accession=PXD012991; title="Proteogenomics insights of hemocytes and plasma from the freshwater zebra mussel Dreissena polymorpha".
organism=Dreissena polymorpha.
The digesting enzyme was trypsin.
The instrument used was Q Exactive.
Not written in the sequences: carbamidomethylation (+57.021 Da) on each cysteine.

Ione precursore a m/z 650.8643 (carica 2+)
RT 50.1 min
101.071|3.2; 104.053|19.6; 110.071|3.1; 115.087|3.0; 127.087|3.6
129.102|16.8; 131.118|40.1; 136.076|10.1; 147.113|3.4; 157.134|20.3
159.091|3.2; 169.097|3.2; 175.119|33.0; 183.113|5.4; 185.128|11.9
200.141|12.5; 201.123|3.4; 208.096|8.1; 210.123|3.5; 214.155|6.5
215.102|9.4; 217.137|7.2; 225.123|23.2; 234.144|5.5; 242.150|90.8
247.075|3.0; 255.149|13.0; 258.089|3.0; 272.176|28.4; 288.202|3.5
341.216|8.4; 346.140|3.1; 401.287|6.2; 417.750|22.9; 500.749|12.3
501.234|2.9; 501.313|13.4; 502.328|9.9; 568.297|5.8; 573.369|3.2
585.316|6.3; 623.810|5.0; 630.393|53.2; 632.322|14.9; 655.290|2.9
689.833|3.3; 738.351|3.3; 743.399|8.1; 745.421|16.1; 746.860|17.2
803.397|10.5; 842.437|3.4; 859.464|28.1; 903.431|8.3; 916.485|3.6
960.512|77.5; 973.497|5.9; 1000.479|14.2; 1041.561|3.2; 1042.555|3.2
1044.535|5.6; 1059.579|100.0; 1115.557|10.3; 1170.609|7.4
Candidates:
- IQVTNDGATILR, 99%
Formula: C55H97N17O19
Monoisotopic mass: 1299.7147 Da
Precursor mass error: -0.5 ppm
Explained intensity: 54%
Cleavages seen: 9 of 11
Observed mass: 1299.714 Da
Residues the ladder does not order: I1-Q2, A8-T9
Peak labels: 1059.579 [y10]; 242.150 [b2]; 960.512 [y9]; 630.393 [y6]; 175.119 [y1]; 859.464 [y8]; 225.123 [b2-NH3]; 745.421 [y7]; 341.216 [b3]; 1170.609 [y11-NH3]; 214.155 [a2]; 585.316 [y11-H2O++]; 401.287 [y3]; 183.113 [internal-VT-H2O]; 288.202 [y2]; 842.437 [y8-NH3]; 201.123 [internal-VT]; 1042.555 [y10-NH3]; 1041.561 [y10-H2O]; 101.071 [imm(Q)]; 573.369 [y5]